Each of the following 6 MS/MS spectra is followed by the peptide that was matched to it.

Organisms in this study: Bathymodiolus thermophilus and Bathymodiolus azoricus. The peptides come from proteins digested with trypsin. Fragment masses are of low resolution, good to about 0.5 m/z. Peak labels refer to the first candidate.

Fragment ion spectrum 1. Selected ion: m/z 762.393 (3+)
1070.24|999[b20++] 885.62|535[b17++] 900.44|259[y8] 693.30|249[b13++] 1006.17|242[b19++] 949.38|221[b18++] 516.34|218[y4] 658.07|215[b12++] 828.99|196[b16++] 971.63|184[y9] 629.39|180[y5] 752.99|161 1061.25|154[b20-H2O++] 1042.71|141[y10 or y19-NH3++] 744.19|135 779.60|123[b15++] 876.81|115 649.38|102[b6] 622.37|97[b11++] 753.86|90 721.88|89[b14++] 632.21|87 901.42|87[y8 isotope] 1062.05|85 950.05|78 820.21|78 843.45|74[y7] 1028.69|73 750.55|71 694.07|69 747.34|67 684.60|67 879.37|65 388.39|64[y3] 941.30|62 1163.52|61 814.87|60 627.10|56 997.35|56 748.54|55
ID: IAHLDVAYDNMAAGDVIQLQK
Confidence in the match: 99%
Backbone bonds with an ion: 11 of 20; Precursor neutral mass: 2284.157 Da; Residues whose order the peaks leave open: I1-V6, A7-M11

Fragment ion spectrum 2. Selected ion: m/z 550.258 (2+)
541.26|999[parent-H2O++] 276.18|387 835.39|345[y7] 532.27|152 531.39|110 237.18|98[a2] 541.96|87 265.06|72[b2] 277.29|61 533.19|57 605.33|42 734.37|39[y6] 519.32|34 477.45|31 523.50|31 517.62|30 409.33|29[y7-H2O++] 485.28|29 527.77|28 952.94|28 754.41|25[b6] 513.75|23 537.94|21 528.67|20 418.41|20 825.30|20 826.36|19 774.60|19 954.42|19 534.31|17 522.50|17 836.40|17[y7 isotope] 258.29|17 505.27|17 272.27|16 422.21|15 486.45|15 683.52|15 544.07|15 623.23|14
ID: TYTEQMAQK
Confidence in the match: 99%
Backbone bonds with an ion: 3 of 8; Precursor neutral mass: 1098.501 Da; Residues whose order the peaks leave open: T1-Y2, E4-M6, A7-K9

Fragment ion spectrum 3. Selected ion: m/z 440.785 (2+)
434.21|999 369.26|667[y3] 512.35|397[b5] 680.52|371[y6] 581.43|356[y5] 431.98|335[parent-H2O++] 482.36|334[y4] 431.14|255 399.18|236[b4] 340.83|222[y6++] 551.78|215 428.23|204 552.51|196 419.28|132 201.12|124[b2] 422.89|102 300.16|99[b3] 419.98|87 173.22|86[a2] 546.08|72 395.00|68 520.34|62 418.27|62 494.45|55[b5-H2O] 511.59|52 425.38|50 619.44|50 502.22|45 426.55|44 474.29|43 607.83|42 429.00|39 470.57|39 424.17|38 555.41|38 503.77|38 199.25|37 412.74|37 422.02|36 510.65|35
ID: SIVVIPPR
Confidence in the match: 95%
Backbone bonds with an ion: 4 of 7; Precursor neutral mass: 879.555 Da; Residues whose order the peaks leave open: S1-I2, P6-R8

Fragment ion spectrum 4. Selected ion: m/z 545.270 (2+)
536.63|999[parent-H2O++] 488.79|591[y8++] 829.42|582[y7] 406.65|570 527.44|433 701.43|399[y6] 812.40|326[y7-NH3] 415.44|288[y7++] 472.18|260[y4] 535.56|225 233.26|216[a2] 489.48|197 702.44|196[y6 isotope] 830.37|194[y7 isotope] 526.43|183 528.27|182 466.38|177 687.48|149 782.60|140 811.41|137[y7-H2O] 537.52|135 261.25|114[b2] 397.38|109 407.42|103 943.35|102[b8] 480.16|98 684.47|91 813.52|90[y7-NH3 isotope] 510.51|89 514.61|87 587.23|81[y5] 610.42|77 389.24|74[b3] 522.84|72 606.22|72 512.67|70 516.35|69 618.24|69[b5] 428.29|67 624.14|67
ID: IFQNDTSHK
Confidence in the match: 99%
Backbone bonds with an ion: 6 of 8; Precursor neutral mass: 1088.525 Da; Residues whose order the peaks leave open: T6-H8

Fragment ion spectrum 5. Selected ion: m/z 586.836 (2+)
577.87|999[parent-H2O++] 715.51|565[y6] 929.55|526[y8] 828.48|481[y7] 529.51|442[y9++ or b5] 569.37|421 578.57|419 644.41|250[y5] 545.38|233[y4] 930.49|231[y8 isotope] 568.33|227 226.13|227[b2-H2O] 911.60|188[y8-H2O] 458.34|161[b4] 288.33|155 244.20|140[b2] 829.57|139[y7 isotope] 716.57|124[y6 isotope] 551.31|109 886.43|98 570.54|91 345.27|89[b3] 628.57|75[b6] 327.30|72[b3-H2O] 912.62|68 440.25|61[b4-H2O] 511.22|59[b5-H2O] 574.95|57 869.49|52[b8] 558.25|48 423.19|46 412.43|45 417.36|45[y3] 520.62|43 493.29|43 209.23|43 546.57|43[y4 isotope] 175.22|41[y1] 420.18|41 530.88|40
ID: DKTIAVQIER
Confidence in the match: 99%
Backbone bonds with an ion: 8 of 9; Precursor neutral mass: 1171.657 Da; Residues whose order the peaks leave open: D1-K2

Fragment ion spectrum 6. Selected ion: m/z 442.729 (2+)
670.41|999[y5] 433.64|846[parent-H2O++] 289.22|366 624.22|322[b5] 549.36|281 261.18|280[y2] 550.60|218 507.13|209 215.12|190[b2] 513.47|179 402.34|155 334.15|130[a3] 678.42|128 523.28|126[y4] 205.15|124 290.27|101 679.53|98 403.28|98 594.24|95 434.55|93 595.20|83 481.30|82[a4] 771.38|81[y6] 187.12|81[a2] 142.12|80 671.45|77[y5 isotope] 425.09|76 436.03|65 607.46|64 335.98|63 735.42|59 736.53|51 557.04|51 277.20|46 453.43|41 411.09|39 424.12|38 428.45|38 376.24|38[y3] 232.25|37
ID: LTFFDNK
Confidence in the match: 98%
Backbone bonds with an ion: 5 of 6; Precursor neutral mass: 883.443 Da; Residues whose order the peaks leave open: N6-K7